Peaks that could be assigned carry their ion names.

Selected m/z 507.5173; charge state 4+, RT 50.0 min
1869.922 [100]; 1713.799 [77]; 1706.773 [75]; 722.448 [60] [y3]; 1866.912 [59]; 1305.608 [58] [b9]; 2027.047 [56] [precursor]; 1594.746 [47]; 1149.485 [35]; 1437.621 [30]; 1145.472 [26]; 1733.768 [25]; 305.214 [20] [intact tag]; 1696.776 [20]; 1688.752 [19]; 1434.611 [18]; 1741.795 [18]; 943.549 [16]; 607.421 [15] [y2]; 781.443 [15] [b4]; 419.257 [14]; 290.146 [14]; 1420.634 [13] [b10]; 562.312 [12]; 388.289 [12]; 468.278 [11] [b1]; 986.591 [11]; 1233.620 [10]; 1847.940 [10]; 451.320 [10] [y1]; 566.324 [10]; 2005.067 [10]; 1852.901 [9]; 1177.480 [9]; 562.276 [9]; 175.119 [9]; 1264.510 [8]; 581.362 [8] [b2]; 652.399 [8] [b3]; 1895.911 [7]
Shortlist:
1) (+304.21)-YLAEVAC(+57.02)GDDRK(+304.21) plus a sodium ion in place of a proton (+21.982 Da), site not determined: fairly high
Protein: 14-3-3 protein theta (Ywhaq, P68255)
Protein positions: 128-139
Organism: Rattus norvegicus
Precursor neutral mass: 2026.040 Da

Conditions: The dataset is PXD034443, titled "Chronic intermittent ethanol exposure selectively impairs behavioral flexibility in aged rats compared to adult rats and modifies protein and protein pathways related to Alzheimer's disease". Sample organism: Rattus norvegicus. Conditions of this sample: material: hippocampus; time: aged (70 weeks old at start); tmt mix: ethanol gavage and water gavage rats; fraction: 1. Protein cleavage by trypsin. Acquisition instrument: Q Exactive HF.